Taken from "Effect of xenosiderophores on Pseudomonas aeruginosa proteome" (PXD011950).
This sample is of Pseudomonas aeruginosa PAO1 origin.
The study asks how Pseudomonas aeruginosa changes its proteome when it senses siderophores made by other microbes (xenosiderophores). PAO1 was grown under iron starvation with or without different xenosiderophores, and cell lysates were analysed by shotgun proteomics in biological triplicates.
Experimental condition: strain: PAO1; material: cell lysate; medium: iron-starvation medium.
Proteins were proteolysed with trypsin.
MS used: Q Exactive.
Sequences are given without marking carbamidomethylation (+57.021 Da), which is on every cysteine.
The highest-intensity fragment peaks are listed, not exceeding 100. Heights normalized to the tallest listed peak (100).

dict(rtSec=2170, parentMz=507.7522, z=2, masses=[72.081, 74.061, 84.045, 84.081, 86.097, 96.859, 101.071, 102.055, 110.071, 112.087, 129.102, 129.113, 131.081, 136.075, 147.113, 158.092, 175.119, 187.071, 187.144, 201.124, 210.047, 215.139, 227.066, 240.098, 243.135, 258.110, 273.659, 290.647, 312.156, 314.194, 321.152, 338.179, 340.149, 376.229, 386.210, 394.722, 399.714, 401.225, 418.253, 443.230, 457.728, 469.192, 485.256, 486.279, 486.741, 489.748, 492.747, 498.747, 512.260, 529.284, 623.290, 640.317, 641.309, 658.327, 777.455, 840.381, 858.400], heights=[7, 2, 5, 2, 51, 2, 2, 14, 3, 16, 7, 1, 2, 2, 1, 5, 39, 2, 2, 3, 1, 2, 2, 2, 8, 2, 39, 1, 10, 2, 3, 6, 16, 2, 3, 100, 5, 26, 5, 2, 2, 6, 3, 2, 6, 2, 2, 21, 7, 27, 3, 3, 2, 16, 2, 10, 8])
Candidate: (pyro)-QDLEQSRR, probability 95%
Modified residues: cyclisation to pyroglutamate on the N-terminus
Formula: C40H67N15O16
Monoisotopic mass: 1013.4890 Da
Precursor error: +0.8 ppm
Explained intensity: 83%
Bonds covered: 5 of 7
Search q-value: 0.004
Source protein: PvdL (pvdL, Q9I157)
Protein positions: 3431-3438
Taxon: Pseudomonas aeruginosa
Measured neutral mass: 1013.490 Da
Order not fixed by the main ion series: Q1-D2, S6-R7
Assigned peaks: 175.119 is y1, 418.253 is y3, 273.659 is y4^2+, 338.179 is y5^2+, 394.722 is y6^2+, 227.066 is b2, 340.149 is b3, 469.192 is b4, 840.381 is b7, 158.092 is y1-NH3, 314.194 is y2-NH3, 401.225 is y3-NH3, 529.284 is y4-NH3, 658.327 is y5-NH3, 386.210 is y6-NH3^2+, 443.230 is y7-H2O^2+, 84.045 is a1, 312.156 is a3, 498.747 is precursor-H2O^2+, 215.139 is internal LE-CO, 240.098 is internal EQ-H2O, 243.135 is internal LE, 258.110 is internal EQ, 86.097 is imm(L/I), 101.071 is imm(Q), 102.055 is imm(E), 112.087 is imm(R-NH3), 129.113 is imm(R)